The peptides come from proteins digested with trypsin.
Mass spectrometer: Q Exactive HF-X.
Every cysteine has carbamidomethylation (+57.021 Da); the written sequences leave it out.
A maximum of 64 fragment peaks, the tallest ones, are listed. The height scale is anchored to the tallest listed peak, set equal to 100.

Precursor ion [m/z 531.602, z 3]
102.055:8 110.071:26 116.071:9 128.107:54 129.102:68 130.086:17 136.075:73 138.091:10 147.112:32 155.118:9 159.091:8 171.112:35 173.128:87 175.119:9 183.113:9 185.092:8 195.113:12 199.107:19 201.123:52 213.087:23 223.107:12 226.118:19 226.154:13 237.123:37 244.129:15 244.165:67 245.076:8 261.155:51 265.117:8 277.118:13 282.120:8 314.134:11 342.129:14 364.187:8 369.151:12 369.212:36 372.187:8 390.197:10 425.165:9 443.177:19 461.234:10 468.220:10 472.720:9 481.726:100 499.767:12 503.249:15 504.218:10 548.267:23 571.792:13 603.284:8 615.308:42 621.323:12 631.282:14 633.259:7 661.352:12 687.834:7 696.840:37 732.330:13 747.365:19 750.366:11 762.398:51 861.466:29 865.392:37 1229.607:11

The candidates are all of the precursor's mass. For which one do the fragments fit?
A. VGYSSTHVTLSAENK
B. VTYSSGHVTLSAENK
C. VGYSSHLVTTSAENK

B. Matched b and y ion counts: 11 for A, 17 for B and 8 for C.

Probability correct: 99%
Fragment ions: 102.055 is imm(E) | 110.071 is imm(H) | 129.102 is y1-H2O+ | 130.086 is y1-NH3+ | 136.075 is imm(Y) | 147.112 is y1+ | 173.128 is a2+ | 183.113 is b2-H2O+ | 201.123 is b2+ | 237.123 is int TY-CO | 244.129 is y2-NH3+ | 261.155 is y2+ | 265.117 is int TY | 282.120 is int SGH | 364.187 is b3+ | 369.151 is int SSGH | 372.187 is y3-H2O+ | 390.197 is y3+ | 461.234 is y4+ | 499.767 is y9++ | 548.267 is y5+ | 571.792 is y11++ | 615.308 is y12++ | 661.352 is y6+ | 687.834 is y13-H2O++ | 696.840 is y13++ | 732.330 is b7+ | 747.365 is y14++ | 762.398 is y7+ | 861.466 is y8+ | 1229.607 is y12+